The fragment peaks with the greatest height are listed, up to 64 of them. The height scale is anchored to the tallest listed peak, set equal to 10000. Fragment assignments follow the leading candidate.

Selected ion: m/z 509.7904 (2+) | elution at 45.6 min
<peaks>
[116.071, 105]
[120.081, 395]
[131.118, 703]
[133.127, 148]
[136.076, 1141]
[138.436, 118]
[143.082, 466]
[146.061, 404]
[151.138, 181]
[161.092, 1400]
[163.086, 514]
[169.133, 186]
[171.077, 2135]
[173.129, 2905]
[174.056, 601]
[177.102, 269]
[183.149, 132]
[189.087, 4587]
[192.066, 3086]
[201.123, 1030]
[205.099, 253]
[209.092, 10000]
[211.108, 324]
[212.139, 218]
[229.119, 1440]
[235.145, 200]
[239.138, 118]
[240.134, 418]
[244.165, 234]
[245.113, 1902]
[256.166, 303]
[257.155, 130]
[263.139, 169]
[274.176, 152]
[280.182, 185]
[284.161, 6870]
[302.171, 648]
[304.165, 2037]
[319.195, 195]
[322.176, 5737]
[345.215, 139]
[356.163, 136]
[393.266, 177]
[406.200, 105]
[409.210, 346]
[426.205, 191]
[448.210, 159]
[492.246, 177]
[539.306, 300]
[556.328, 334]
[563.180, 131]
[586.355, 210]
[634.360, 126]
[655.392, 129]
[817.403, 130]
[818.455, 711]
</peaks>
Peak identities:
ion	m/z
y1+ +K(+4.03)	151.138
y2+ +E	280.182
y3+ +L	393.266
y4+ +Y	556.328
y5+ +V	655.392
y6+ +Y	818.455
b2+ +TV	201.123
y1-H2O+	133.127
y4-NH3+	539.306
y5-H2O++	319.195
a2+	173.129
imm Y	136.076
Candidates:
  TVYVYLEK(+4.03), probability 0.85
  something unlisted, probability 0.15
Formula: C49H71[2H]4N9O14
Calculated mass: 1017.5685 Da
Explained intensity: 13%
From protein: Cohesin subunit SA-2 (STAG2, Q8N3U4)
Residues: 1017-1024
Organism: Homo sapiens
Order not fixed by the main ion series: T1-V2

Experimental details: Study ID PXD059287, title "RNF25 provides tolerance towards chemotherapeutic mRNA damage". Taxonomy: Homo sapiens. Sample conditions: strain: HAP1; material: cells; dose: 5 µM; time: 4 hours; extract: diGly (ubiquitin remnant) peptide enrichment. Protease: trypsin. Spectra were acquired by HCD fragmentation; the instrument was Q Exactive Plus.